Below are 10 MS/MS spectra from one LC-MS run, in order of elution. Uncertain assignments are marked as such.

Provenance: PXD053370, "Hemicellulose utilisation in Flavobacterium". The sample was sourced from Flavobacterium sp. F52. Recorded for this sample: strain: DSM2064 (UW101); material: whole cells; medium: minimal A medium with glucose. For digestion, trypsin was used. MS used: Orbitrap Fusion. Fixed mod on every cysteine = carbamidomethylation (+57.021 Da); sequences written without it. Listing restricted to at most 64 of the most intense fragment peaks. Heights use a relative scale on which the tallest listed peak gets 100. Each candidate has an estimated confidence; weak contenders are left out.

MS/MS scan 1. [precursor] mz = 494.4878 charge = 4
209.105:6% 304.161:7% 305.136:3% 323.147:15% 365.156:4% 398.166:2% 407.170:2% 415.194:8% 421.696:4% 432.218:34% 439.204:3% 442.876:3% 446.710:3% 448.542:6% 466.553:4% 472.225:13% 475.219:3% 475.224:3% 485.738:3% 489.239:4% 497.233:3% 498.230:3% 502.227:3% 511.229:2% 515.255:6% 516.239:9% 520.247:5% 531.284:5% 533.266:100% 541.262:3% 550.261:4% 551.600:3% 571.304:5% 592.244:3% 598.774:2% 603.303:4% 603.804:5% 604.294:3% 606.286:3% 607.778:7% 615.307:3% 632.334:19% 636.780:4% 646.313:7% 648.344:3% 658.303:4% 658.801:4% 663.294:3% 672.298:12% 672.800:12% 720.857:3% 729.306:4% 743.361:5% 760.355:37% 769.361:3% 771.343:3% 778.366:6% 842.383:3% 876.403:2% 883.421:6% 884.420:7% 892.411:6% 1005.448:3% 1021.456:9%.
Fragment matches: none made
Rank 1: unknown

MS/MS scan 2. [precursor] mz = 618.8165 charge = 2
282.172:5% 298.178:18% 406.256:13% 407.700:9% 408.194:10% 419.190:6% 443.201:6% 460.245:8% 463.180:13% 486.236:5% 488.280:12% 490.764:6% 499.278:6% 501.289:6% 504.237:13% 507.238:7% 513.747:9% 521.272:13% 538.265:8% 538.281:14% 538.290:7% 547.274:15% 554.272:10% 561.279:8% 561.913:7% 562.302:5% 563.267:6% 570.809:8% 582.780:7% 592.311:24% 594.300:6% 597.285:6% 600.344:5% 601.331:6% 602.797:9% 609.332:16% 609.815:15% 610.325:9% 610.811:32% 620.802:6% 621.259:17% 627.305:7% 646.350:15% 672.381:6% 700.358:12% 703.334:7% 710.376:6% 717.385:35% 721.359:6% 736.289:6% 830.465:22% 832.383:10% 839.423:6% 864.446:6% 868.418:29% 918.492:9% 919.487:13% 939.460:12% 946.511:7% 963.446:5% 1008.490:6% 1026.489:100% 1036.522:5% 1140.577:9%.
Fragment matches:
521.272	y4
592.311	y5 +A
721.359	y6 +E
868.418	y7 +F
939.460	y8 +A
1026.489	y9 +S
513.747	y9^2+
298.178	b3 +PIS
703.334	y6-18
1008.490	y9-18
561.279	y10-18^2+
627.305	b6-18
609.815	precursor-18^2+
419.190	int AFEA
463.180	int FEAD
Rank 1: PISAFEADMKK - 90%

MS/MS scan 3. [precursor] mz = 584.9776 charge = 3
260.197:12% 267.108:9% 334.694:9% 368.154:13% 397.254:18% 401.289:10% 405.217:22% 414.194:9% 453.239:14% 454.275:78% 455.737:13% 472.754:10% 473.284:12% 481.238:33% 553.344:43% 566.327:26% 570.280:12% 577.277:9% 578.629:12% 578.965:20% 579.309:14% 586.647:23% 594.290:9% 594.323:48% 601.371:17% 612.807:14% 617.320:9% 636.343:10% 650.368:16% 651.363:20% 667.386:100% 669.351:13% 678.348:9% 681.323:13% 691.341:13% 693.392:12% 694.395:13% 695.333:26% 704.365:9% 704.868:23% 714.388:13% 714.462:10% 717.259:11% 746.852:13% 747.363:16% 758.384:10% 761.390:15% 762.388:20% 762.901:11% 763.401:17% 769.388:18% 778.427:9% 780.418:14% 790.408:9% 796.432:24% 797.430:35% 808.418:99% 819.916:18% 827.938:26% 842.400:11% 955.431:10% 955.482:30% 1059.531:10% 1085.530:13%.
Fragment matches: none made
Rank 1: not identified
Seems to contain ions of: LTEHIVDFENVGHLK, 3+, precursor 584.31. Ions: y2 260.197, y3 397.254, y4 454.275, b4 481.238, y5 553.344, b5 594.323, y6 667.386, b6 693.392, y7 796.432, b7 808.418, b8 955.482

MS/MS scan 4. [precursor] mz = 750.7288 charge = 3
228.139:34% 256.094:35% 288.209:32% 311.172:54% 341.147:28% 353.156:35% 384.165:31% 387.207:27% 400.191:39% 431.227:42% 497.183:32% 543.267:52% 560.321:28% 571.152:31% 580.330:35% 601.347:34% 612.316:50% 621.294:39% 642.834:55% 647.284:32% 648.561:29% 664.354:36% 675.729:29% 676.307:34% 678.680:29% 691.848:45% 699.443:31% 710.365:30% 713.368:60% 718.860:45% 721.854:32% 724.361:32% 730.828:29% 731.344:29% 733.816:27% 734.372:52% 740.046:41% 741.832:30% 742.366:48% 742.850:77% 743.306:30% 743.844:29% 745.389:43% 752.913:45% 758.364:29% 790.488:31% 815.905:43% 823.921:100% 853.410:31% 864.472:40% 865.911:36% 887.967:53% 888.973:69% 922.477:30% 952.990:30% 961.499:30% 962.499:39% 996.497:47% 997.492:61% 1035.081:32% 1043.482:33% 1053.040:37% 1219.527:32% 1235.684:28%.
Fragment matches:
790.488	y6
823.921	y14^2+
887.967	y15^2+ +K
961.499	y16^2+ +F
865.911	b15^2+
952.990	y16-17^2+
311.172	b3-18
543.267	b10-18^2+
Rank 1: ISQFKPDEASIDENRIFIK - 90%

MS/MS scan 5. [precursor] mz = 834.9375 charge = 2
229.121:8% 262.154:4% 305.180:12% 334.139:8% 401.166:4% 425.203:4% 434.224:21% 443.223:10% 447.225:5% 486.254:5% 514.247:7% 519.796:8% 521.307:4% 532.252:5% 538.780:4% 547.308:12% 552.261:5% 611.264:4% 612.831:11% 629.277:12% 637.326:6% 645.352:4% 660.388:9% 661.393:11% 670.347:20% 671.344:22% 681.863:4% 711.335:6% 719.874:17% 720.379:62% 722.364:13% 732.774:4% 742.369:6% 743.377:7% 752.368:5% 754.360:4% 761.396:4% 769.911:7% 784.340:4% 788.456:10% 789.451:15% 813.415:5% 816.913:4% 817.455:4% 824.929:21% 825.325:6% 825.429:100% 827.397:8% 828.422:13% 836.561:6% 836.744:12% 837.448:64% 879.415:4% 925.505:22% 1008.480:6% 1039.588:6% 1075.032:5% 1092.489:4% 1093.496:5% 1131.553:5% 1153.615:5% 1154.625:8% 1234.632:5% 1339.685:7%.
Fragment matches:
305.180	y3 +ASK
1234.632	y11
645.352	y6-17
Rank 1: SPIHASREEIMLASK - 30%; or something unlisted - 70%
Further peaks fit a co-eluting peptide: EVVDADIHQIIEASK, 2+, precursor 833.93. Ions: y4 434.224, b5 514.247, y5 547.308, b6 629.277, y6 660.388, y7 788.456, b8 879.415, y8 925.505, y10 1153.615, y12 1339.685

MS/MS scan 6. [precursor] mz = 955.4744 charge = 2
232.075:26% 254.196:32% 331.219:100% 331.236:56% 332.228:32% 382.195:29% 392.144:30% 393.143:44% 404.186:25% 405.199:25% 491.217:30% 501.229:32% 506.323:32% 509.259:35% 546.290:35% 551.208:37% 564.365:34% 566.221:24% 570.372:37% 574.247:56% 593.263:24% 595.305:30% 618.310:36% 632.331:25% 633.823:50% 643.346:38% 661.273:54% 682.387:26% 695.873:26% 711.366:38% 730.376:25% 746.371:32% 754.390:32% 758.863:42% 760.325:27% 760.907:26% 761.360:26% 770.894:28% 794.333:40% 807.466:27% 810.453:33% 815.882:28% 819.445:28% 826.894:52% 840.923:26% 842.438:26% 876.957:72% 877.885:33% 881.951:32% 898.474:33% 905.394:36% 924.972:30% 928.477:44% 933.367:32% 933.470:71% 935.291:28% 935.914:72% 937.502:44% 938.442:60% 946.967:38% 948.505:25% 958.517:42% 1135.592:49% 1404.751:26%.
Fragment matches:
632.331	y5
761.360	b7
946.967	precursor-17^2+
Rank 1: MGVMQTLGVPYTQEDIK - 50%; or something unlisted - 50%

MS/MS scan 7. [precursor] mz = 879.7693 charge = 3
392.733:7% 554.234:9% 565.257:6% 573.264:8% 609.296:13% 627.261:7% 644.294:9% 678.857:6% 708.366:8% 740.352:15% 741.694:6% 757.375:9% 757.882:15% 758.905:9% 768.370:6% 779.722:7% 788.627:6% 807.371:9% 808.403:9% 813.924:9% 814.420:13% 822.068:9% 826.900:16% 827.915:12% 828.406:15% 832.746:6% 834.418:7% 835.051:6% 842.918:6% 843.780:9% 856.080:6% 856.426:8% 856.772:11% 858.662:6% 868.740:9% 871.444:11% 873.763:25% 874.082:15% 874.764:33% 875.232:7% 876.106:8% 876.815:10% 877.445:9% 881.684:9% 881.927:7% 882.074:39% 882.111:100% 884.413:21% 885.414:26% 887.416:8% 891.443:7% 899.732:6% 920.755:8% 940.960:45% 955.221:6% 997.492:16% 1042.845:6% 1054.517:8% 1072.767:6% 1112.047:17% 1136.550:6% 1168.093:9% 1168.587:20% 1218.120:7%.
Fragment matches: none made
Rank 1: no confident match

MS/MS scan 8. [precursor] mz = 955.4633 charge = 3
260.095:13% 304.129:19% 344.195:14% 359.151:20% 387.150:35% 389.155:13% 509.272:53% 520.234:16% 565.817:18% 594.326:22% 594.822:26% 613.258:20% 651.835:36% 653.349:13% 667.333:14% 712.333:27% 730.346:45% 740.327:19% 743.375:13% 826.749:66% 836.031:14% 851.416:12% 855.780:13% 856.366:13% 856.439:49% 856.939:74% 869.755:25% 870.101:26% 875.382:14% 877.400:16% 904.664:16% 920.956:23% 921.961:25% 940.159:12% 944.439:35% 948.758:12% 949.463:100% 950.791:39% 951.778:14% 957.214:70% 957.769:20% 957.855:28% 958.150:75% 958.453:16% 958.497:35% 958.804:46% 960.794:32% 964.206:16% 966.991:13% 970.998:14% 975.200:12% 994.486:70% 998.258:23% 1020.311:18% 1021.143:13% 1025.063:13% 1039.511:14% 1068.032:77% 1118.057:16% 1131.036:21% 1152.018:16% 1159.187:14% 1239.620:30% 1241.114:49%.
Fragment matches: none made
Rank 1: not identified

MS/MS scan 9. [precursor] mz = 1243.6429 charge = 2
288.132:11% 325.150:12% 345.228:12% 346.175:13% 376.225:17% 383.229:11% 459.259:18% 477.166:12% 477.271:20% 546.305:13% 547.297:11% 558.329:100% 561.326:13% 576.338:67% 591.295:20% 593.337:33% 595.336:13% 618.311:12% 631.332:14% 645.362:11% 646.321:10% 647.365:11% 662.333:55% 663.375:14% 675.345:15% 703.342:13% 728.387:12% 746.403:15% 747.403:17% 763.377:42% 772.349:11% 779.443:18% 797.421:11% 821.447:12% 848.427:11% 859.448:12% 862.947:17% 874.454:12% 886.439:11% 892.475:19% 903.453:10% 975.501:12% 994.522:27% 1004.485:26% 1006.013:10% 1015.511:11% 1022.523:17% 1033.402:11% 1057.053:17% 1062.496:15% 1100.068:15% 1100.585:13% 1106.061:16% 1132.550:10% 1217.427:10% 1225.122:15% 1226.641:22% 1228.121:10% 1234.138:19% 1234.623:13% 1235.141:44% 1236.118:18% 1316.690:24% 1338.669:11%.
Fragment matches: none made
Rank 1: none found
Seems to contain ions of: YIVTVSTGATGVADYLLTADDITK, 2+, precursor 1244.14. Ions: b3 376.225, b4 477.271, b5 576.338, y5 591.295, y6 662.333, b6 663.375, b9 892.475

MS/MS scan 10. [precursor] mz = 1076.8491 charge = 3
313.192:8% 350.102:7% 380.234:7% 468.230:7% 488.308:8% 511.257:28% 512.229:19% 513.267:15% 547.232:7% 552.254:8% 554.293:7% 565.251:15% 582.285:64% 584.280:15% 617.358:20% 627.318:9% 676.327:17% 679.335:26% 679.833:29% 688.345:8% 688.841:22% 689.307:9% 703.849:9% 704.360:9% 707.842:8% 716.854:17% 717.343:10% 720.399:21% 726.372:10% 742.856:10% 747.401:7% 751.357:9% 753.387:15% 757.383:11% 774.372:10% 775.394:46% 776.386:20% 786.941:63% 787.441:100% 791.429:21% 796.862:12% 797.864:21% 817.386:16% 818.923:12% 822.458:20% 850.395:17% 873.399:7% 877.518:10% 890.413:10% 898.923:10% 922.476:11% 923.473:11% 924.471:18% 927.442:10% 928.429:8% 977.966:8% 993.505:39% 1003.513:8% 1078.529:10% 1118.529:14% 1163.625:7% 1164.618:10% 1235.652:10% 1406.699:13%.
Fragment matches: none made
Rank 1: none found